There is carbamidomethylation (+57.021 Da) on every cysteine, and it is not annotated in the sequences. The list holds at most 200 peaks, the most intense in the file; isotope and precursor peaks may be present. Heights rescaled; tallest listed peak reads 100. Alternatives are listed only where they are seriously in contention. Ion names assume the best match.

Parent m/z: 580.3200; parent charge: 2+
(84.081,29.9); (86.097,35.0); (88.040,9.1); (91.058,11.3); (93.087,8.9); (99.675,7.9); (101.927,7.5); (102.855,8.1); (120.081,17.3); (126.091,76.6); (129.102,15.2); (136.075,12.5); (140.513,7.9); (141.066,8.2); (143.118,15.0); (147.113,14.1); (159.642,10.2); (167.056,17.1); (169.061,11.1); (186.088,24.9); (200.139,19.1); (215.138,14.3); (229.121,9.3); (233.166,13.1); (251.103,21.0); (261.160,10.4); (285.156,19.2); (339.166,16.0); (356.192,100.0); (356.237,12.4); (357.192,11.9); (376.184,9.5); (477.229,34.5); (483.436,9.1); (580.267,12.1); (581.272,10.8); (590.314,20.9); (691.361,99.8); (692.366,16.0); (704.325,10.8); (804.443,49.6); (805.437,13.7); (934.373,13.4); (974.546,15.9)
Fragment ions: 147.113 y1 | 376.184 y3 | 477.229 y4 | 590.314 y5 | 691.361 y6 | 804.443 y7 | 974.546 y8 | 186.088 b2 | 356.192 b3 | 129.102 y1-H2O | 169.061 b2-NH3 | 339.166 b3-NH3 | 215.138 int(IT) | 285.156 int(NK[Acetyl]) | 84.081 Imm-K-NH3 | 86.097 Imm-L/I | 88.040 Imm-D | 126.091 Imm-K(ac)-NH3 | 143.118 Imm-K(ac) | 357.192 b3 13C | 692.366 y6 13C | 805.437 y7 13C
Match: ANK[Acetyl]ITITNDK
Probability: 70%
Not ruled out: [Acetyl]-ANKITITNDK - 30%
The fragments leave the site open.
Measured neutral mass: 1158.625 Da

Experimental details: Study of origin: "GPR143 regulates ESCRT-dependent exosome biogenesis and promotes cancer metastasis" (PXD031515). Derived from Homo sapiens. Measurements were performed with Q Exactive as the instrument.